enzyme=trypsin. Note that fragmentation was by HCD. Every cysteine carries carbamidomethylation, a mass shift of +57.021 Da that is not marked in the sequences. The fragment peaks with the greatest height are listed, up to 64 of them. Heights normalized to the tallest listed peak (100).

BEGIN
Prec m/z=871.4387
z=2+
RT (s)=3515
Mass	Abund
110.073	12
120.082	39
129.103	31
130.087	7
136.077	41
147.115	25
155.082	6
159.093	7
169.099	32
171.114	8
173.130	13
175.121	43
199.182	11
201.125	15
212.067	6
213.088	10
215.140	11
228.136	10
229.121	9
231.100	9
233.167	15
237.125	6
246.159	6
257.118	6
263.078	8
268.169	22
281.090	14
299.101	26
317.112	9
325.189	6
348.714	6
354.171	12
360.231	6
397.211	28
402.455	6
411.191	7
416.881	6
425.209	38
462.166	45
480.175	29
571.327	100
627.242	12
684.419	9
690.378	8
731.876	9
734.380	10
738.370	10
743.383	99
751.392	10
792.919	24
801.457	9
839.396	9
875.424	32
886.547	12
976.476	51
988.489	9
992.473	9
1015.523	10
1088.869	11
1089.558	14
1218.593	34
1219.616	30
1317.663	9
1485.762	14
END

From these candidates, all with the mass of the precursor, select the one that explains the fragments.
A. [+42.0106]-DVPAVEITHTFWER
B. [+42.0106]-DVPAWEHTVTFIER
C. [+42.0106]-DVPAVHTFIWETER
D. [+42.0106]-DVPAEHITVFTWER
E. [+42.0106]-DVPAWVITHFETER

A fits best. b and y ions with a match: 13 for A, 8 for B, 9 for C, 9 for D and 8 for E.

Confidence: 0.99
Assignments:
743.38 y12 2+
976.48 y7
175.12 y1
120.08 imm F
425.21 b4
1218.59 y9
875.42 y6
397.21 a4
792.92 y13 2+
268.17 internal-VPA
1485.76 y12
1089.56 y8
110.07 imm H
354.17 b3
738.37 y5
734.38 y12-H2O 2+
1317.66 y10
229.12 a2
159.09 imm W
257.12 b2